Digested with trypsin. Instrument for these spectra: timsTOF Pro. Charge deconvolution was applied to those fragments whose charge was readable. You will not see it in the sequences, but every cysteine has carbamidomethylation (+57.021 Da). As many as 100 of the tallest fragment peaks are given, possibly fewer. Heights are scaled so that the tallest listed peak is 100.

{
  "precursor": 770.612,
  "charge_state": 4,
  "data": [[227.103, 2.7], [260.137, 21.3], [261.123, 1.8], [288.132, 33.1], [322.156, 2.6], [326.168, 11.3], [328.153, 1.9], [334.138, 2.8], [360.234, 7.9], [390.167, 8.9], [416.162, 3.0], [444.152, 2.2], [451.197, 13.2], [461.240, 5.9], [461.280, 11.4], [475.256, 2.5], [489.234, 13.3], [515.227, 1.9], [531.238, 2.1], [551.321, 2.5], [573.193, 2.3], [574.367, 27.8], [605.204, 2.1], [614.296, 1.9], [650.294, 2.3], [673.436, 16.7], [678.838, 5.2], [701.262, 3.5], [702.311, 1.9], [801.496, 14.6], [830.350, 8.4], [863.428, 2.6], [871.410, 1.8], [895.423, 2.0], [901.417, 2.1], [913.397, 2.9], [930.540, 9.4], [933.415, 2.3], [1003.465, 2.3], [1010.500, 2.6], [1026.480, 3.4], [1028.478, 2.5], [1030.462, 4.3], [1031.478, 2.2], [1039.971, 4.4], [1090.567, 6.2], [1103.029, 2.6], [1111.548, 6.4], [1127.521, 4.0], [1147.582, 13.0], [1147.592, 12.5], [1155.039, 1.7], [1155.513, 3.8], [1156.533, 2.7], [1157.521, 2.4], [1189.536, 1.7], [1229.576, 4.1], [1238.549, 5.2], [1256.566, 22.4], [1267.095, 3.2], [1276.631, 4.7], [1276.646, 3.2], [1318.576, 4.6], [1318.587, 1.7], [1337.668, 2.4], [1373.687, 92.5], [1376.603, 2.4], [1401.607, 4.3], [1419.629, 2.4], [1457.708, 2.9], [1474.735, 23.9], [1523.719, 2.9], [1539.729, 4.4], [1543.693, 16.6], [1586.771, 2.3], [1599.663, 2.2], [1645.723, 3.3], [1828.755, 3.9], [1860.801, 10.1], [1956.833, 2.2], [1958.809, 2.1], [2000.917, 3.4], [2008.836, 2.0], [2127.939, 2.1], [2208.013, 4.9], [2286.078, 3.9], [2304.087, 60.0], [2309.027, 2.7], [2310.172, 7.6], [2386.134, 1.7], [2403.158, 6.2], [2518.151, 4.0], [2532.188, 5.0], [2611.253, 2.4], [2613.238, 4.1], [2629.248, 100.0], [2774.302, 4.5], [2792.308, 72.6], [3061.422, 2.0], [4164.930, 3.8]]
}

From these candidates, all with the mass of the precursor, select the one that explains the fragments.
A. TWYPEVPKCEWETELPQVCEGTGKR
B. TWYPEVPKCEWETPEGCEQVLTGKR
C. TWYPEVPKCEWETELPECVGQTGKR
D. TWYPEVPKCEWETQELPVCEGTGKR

Choice B (TWYPEVPKCEWETPEGCEQVLTGKR). Ion types: b and y; matched: 13 for A, 20 for B, 13 for C and 13 for D.

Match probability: 98%
Annotated peaks: 227.10 internal-PE; 260.14 a2+; 261.12 internal-YP; 288.13 b2+; 328.15 internal-ETP; 360.23 y3+; 390.17 internal-YPE; 444.15 internal-PEGC; 451.20 b3+; 461.28 y4+; 489.23 internal-YPEV; 515.23 internal-PKCE; 551.32 internal-PEVPK; 574.37 y5+; 605.20 internal-CEWE; 673.44 y6+; 678.84 y12-NH3++; 701.26 internal-PEGCEQ; 801.50 y7+; 830.35 internal-PKCEWE; 895.42 y15++; 930.54 y8+; 1039.97 y17++; 1090.57 y9+; 1147.59 y10+; 1276.63 y11+; 1373.69 y12+; 1457.71 y13-NH3+; 1474.74 y13+; 2286.08 y19-H2O+; 2304.09 y19+; 2386.13 y20-NH3+; 2403.16 y20+; 2532.19 y21+; 2611.25 y22-H2O+; 2629.25 y22+; 2774.30 y23-H2O+; 2792.31 y23+